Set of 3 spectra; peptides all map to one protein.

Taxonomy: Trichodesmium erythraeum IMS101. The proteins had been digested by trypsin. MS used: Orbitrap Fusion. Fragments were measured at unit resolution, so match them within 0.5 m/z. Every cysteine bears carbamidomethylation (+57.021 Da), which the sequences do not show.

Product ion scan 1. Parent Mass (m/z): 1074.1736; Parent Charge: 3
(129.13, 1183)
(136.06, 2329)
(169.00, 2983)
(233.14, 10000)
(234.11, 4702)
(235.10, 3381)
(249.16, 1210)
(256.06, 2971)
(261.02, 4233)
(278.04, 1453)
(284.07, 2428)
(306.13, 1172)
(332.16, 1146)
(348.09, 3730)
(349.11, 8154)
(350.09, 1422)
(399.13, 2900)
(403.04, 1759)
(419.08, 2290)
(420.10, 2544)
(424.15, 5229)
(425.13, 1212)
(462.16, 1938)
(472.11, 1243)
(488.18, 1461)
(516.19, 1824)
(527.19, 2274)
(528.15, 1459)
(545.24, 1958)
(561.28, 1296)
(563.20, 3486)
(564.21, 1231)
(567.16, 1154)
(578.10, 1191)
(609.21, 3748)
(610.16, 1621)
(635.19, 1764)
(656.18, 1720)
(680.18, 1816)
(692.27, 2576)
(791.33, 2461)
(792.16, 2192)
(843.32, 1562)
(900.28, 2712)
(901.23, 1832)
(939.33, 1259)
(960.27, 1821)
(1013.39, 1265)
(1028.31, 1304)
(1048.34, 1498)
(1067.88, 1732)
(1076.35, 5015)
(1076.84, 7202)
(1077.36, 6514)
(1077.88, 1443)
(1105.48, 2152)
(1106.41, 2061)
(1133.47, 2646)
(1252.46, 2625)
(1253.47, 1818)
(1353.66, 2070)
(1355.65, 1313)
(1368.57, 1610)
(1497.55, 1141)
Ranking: {"M(ox)IYNAAYLIPWDQEEDFGEKVETIDSK": "firm, 99%"}
Assigned peaks: 129.13 (y_1-H2O); 136.06 (imm. Y); 233.14 (a_2); 234.11 (y_2); 261.02 (b_2); 349.11 (y_3); 350.09 (y_3 M+1); 424.15 (b_3); 425.13 (b_3 M+1); 462.16 (y_4); 545.24 (y_5-H2O); 563.20 (y_5); 564.21 (y_5 M+1); 609.21 (b_5); 610.16 (b_5 M+1); 680.18 (b_6); 692.27 (y_6); 791.33 (y_7); 843.32 (b_7); 939.33 (b_8-NH3); 1028.31 (y_17²⁺); 1048.34 (y_9); 1076.84 (y_18²⁺); 1105.48 (y_10); 1133.47 (y_19²⁺); 1252.46 (y_11); 1253.47 (y_11 M+1)

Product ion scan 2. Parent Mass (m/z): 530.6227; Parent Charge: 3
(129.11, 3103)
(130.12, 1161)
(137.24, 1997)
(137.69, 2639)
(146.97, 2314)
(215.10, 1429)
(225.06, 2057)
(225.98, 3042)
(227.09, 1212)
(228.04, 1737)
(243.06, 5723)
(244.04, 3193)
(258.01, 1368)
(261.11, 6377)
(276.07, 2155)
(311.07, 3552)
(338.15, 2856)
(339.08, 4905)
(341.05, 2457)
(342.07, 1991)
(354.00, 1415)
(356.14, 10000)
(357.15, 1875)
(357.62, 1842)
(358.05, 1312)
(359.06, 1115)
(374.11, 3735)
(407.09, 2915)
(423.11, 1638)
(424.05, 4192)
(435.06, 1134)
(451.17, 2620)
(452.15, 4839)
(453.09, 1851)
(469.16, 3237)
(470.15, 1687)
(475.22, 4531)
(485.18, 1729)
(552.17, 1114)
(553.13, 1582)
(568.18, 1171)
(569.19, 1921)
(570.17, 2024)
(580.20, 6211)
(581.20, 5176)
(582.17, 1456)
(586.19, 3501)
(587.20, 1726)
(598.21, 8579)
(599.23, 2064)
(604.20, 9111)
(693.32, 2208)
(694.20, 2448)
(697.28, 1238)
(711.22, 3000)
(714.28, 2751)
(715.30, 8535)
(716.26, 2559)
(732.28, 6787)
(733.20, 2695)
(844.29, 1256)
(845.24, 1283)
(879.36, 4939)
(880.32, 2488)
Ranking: {"QNIIEIFQETLNK": "firm, 99%"}
Assigned peaks: 146.97 (y_1); 215.10 (a_2); 225.98 (b_2-NH3); 243.06 (b_2 or y_2-H2O); 261.11 (y_2); 339.08 (b_3-NH3); 356.14 (b_3 or b_6²⁺); 374.11 (y_3); 451.17 (b_4-H2O); 452.15 (b_4-NH3); 453.09 (b_4-NH3 M+1); 469.16 (b_4); 475.22 (y_4); 570.17 (a_5); 580.20 (b_5-H2O); 598.21 (b_5); 599.23 (b_5 M+1); 604.20 (y_5); 693.32 (b_6-H2O); 711.22 (b_6); 732.28 (y_6); 733.20 (y_6 M+1); 879.36 (y_7); 880.32 (y_7 M+1)

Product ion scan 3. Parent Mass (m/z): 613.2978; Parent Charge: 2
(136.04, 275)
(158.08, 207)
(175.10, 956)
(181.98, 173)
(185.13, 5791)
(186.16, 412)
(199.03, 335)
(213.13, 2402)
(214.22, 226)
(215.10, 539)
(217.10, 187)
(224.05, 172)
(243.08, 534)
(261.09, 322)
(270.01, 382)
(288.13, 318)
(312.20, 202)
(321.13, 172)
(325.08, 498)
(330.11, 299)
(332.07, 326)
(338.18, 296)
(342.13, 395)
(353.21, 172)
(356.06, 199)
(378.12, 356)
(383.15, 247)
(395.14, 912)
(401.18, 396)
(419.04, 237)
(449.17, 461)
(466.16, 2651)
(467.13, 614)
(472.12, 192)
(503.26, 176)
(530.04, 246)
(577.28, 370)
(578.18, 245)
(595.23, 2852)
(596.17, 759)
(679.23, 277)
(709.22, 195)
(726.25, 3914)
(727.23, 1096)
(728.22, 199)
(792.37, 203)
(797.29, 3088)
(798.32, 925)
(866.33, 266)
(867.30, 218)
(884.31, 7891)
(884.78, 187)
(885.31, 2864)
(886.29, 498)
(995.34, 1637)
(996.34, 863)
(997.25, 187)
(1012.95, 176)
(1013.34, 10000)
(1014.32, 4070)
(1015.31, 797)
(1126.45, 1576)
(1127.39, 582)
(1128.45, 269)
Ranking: {"VLESAMEAGYR": "firm, 99%"}
Assigned peaks: 136.04 (imm. Y); 158.08 (y_1-NH3); 175.10 (y_1); 185.13 (a_2); 213.13 (b_2); 321.13 (y_2-NH3); 325.08 (b_3-NH3); 338.18 (y_2); 342.13 (b_3); 378.12 (y_3-NH3); 395.14 (y_3); 401.18 (a_4); 449.17 (y_4-NH3); 466.16 (y_4); 467.13 (y_4 M+1); 577.28 (y_5-H2O); 595.23 (y_5); 596.17 (y_5 M+1); 726.25 (y_6); 727.23 (y_6 M+1); 797.29 (y_7); 798.32 (y_7 M+1); 866.33 (y_8-H2O); 884.31 (y_8); 995.34 (y_9-H2O); 1013.34 (y_9); 1014.32 (y_9 M+1); 1126.45 (y_10); 1127.39 (y_10 M+1)

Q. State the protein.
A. Gas vesicle synthesis GvpLGvpF (Tery_2339, Q112L5).

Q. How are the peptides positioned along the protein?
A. VLESAMEAGYR (79-89), QNIIEIFQETLNK (186-198), MIYNAAYLIPWDQEEDFGEKVETIDSK (213-239).

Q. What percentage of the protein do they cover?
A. 51 of the 266 residues, or 19%.